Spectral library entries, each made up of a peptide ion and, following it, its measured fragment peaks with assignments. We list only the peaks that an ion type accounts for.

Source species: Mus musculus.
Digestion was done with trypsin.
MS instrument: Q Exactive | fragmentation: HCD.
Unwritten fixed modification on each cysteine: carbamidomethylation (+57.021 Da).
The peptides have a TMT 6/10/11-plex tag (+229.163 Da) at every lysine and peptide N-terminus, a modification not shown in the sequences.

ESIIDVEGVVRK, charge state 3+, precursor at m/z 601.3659
102.056	9 "immonium E"
173.129	6 "int(SI-CO)"
201.124	9 "int(SI)"
229.119	9 "int(ID)"
230.170	100 "whole tag"
286.140	5 "int(VEG)"
307.713	4 "y3-NH3++"
331.218	13 "a1+"
359.213	25 "b1+"
376.276	36 "y1+"
394.272	56 "y5++"
418.250	6 "a2+"
446.245	26 "b2+"
508.328	74 "y7++"
515.351	16 "y2-NH3+"
531.335	11 "a3+"
541.320	6 "b3-H2O+"
559.329	36 "b3+"
565.841	4 "y8++"
614.420	20 "y3-NH3+"
622.385	5 "y9++"
672.413	14 "b4+"
678.925	4 "y10++"
713.488	3 "y4-NH3+"
722.441	12 "y11++"
770.509	11 "y5-NH3+"
787.441	71 "b5+"
787.534	9 "y5+"
886.508	12 "b6+"
899.552	5 "y6-NH3+"
916.581	5 "y6+"
1015.549	5 "b7+"
1015.649	6 "y7+"
1072.572	9 "b8+"
1130.676	6 "y8+"
1243.764	4 "y9+"
Assignment confidence: high

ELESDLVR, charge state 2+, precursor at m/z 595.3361
102.055	5 "immonium E"
112.087	10 "immonium R-NH3"
157.109	4 "y1-H2O+"
158.093	16 "y1-NH3+"
175.119	97 "y1+"
185.165	11 "int(LV-CO)"
213.160	5 "int(LV)"
215.139	3 "int(LE-CO)"
230.170	46 "whole tag"
243.134	3 "int(LE)"
257.161	11 "y2-NH3+"
274.187	5 "y2+"
316.151	4 "int(SDL)"
331.218	17 "a1+"
359.213	36 "b1+"
370.246	5 "y3-NH3+"
387.271	78 "y3+"
444.303	5 "a2+"
445.194	3 "int(LESD)"
472.297	18 "b2+"
571.323	2 "y5-H2O+"
573.347	5 "a3+"
586.333	6 "prec-H2O++"
589.331	14 "y5+"
601.340	25 "b3+"
670.364	2 "b4-H2O+"
688.372	9 "b4+"
718.372	5 "y6+"
785.386	5 "b5-H2O+"
803.399	100 "b5+"
831.456	15 "y7+"
888.487	3 "a6+"
916.483	25 "b6+"
Assignment confidence: high

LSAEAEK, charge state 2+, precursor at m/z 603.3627
102.056	4 "immonium E"
230.170	100 "whole tag"
315.260	14 "a1+"
343.254	16 "b1+"
376.276	31 "y1+"
402.289	2 "a2+"
430.284	10 "b2+"
473.325	3 "a3+"
487.303	2 "y2-H2O+"
501.320	6 "b3+"
505.319	9 "y2+"
576.356	11 "y3+"
630.368	12 "b4+"
701.402	6 "b5+"
705.393	4 "y4+"
776.422	3 "y5+"
830.432	7 "b6+"
863.453	11 "y6+"
Assignment confidence: high

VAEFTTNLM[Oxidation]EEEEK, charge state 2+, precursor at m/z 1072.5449
120.081	2 "immonium F"
230.170	100 "whole tag"
301.244	32 "a1+"
329.239	40 "b1+"
372.281	4 "a2+"
376.276	31 "y1+"
400.276	25 "b2+"
487.308	3 "y2-H2O+"
501.324	11 "a3+"
505.318	16 "y2+"
529.318	42 "b3+"
616.351	3 "y3-H2O+"
634.360	13 "y3+"
648.391	9 "a4+"
676.386	17 "b4+"
745.394	2 "y4-H2O+"
749.440	3 "a5+"
759.426	2 "b5-H2O+"
763.403	9 "y4+"
777.435	8 "b5+"
850.489	2 "a6+"
860.471	3 "b6-H2O+"
874.436	4 "y5-H2O+"
878.480	5 "b6+"
892.444	8 "y5+"
964.529	3 "a7+"
974.519	3 "b7-H2O+"
975.482	13 "y6-CH4SO+"
992.525	10 "b7+"
1040.546	24 "prec-CH4SO++"
1077.611	1 "a8+"
1088.566	4 "y7-CH4SO+"
1105.607	7 "b8+"
1188.641	3 "b9-CH4SO+"
1202.611	4 "y8-CH4SO+"
1303.656	4 "y9-CH4SO+"
1317.693	1 "b10-CH4SO+"
1404.705	4 "y10-CH4SO+"
1551.773	2 "y11-CH4SO+"
1552.780	3 "y11-CH4SO+ M+1"
1575.777	1 "b12-CH4SO+"
1680.816	1 "y12-CH4SO+"
1751.860	3 "y13-CH4SO+"
Assignment confidence: high

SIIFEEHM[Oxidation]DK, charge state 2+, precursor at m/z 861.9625
110.072	12 "immonium H"
120.081	4 "immonium F"
230.170	99 "whole tag"
289.208	18 "a1+"
317.202	66 "b1+"
376.276	100 "y1+"
402.292	34 "a2+"
412.276	10 "b2-H2O+"
430.286	70 "b2+"
491.303	18 "y2+"
515.375	12 "a3+"
543.371	46 "b3+"
574.340	32 "y3-CH4SO+"
662.442	7 "a4+"
690.439	24 "b4+"
711.398	24 "y4-CH4SO+"
791.489	8 "a5+"
819.481	32 "b5+"
829.961	56 "prec-CH4SO++"
840.443	12 "y5-CH4SO+"
920.529	6 "a6+"
948.525	32 "b6+"
969.484	8 "y6-CH4SO+"
1057.588	12 "a7+"
1085.584	8 "b7+"
1116.552	12 "y7-CH4SO+"
1229.642	8 "y8-CH4SO+"
1283.649	10 "b9-CH4SO+"
Assignment confidence: high

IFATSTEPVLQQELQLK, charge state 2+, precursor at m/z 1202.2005
120.081	4 "immonium F"
169.134	1 "int(PV-CO)"
197.129	5 "int(PV)"
230.171	100 "whole tag"
315.260	17 "a1+"
343.255	28 "b1+"
376.276	22 "y1+"
462.329	4 "a2+"
489.361	11 "y2+"
490.324	16 "b2+"
533.368	2 "a3+"
561.360	14 "b3+"
600.394	3 "y3-NH3+"
617.419	4 "y3+"
644.398	2 "b4-H2O+"
662.408	9 "b4+"
721.446	2 "a5+"
730.504	5 "y4+"
731.429	4 "b5-H2O+"
749.439	4 "b5+"
832.476	5 "b6-H2O+"
850.490	3 "b6+"
859.543	2 "y5+"
951.534	2 "a7+"
961.520	4 "b7-H2O+"
970.576	1 "y6-NH3+"
979.532	11 "b7+"
1076.578	1 "b8+"
Assignment confidence: high